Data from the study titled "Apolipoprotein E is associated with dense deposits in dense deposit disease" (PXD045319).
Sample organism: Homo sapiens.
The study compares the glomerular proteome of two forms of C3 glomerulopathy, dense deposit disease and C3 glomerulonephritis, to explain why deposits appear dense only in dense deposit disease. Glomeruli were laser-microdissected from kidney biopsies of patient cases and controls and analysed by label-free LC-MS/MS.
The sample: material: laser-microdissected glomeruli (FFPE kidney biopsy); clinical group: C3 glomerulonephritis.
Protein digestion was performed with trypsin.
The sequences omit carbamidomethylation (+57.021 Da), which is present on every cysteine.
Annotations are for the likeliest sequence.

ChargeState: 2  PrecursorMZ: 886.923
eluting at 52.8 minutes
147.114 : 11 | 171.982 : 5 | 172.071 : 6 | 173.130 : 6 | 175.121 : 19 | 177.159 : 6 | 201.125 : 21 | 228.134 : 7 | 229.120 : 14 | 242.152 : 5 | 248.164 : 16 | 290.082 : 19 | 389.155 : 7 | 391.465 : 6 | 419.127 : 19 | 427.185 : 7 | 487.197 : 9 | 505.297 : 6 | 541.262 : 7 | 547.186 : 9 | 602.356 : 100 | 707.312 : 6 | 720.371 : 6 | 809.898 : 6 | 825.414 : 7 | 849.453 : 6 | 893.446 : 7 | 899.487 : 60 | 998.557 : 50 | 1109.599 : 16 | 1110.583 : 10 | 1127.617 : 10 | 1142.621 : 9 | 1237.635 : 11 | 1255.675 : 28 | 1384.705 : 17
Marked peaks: y1 +K (147.114), y2 +T (248.164), y5 +GSI (505.297), y6 +P (602.356), y9 +N(-17.03)SL (899.487), y10 +V (998.557), y12 +EQ (1255.675), y13 +E (1384.705), b2 +DI (229.120), b3 +C (389.155), y11-NH3 (1109.599), y12-H2O (1237.635), a2 (201.125), int(QV) (228.134), int(CE) (290.082), int(CEE) (419.127), int(CEEQ) (547.186)
Possible sequences:
1) DICEEQVN(-17.03)SLPGSITK: favoured
Measured neutral mass: 1771.831 Da